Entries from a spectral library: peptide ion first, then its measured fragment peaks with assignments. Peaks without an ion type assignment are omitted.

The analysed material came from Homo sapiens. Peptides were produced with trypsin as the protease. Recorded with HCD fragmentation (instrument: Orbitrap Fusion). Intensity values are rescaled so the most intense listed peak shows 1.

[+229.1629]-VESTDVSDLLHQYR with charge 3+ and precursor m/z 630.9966
    110.071 0.29 <immonium H>
    136.076 0.15 <immonium Y>
    175.119 0.22 <y1>
    230.170 0.45 <intact tag>
    302.153 0.18 <y4++>
    338.182 0.09 <y2>
    358.695 0.06 <y5++>
    458.281 0.14 <b2>
    466.241 0.21 <y3>
    545.312 0.08 <b3>
    603.300 0.62 <y4>
    628.352 0.07 <b4-H2O>
    646.361 0.07 <b4>
    716.385 0.34 <y5>
    761.387 1.00 <b5>
    829.468 0.16 <y6>
    860.453 0.11 <b6>
    944.496 0.16 <y7>
    1031.528 0.30 <y8>
    1062.515 0.51 <b8>
    1175.602 0.09 <b9>
    1288.683 0.07 <b10>
Probability correct: 99%